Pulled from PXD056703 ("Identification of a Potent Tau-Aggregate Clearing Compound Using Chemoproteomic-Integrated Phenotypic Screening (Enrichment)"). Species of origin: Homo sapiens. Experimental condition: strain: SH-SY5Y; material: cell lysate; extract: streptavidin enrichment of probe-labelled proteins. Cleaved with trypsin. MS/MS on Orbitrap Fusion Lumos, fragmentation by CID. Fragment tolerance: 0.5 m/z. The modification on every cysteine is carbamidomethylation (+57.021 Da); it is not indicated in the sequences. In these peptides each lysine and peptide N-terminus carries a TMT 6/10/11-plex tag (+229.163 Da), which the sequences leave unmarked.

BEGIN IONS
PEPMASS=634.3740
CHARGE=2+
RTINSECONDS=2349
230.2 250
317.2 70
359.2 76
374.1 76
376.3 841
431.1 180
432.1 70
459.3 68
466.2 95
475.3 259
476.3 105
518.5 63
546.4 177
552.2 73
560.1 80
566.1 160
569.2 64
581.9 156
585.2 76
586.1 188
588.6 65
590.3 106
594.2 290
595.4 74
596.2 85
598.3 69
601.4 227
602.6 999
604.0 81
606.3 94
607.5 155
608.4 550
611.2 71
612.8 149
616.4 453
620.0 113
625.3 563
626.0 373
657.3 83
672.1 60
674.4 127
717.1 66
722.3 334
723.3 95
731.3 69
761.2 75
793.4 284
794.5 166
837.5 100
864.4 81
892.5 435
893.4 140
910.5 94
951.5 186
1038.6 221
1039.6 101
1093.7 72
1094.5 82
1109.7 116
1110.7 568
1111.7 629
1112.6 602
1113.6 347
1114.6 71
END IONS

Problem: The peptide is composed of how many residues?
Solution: A total of 8 residues.

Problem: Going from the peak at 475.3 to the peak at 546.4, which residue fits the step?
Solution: The residue matching the gap of 71.1 is alanine (A), residue mass 71.0.

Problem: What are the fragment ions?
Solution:
376.3 y1 +K
475.3 y2 +V
546.4 y3 +A
674.4 y4 +Q
837.5 y5 +Y
951.5 y7 +GG
317.2 b1 +S
374.1 b2 +G
431.1 b3 +G
594.2 b4 +Y
722.3 b5 +Q
793.4 b6 +A
892.5 b7 +V
359.2 y1-NH3
625.3 precursor-H2O^2
432.1 b3+i
476.3 y2+i
595.4 b4+i
723.3 b5+i
794.5 b6+i
893.4 b7+i

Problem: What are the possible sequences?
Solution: SGGYQAVK - 0.99

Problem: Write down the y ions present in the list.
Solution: y1, y2, y3, y4, y5 and y7.

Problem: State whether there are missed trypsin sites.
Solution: No missed sites.

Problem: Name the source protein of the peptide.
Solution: Sentrin-specific protease 2 (SENP2, Q9HC62), residues 448 to 455.

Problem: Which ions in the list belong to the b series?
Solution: b1, b2, b3, b4, b5, b6 and b7.